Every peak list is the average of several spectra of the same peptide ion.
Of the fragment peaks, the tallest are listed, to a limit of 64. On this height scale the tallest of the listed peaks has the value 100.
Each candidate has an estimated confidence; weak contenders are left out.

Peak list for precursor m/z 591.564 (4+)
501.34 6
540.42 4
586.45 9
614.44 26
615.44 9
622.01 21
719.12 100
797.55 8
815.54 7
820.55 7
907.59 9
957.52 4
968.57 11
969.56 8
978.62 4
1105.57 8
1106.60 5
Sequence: KGEVSLVTIPPHHAFGTNETTK (90%)
PTMs: none; Elemental formula: C105H167N29O33; Explained intensity: 86%; Order taken from the database: K1-S5, V7-I9, P10-H12, A14-K22
Ions assigned:
501.34 6 <b5>
540.42 4 <?>
586.45 9 <a6>
614.44 26 <b6>
615.44 9 <b6 13C>
622.01 21 <y11(2+) or y17(3+)>
719.12 100 <y13(2+)>
797.55 8 <b8-NH3>
815.54 7 <?>
820.55 7 <?>
907.59 9 <?>
957.52 4 <?>
968.57 11 <y9>
969.56 8 <y9 13C>
978.62 4 <?>
1105.57 8 <y10>
1106.60 5 <y10 13C>

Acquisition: The sample derives from Zea mays. These are HCD spectra. Fragment masses are of low resolution, good to about 0.5 m/z.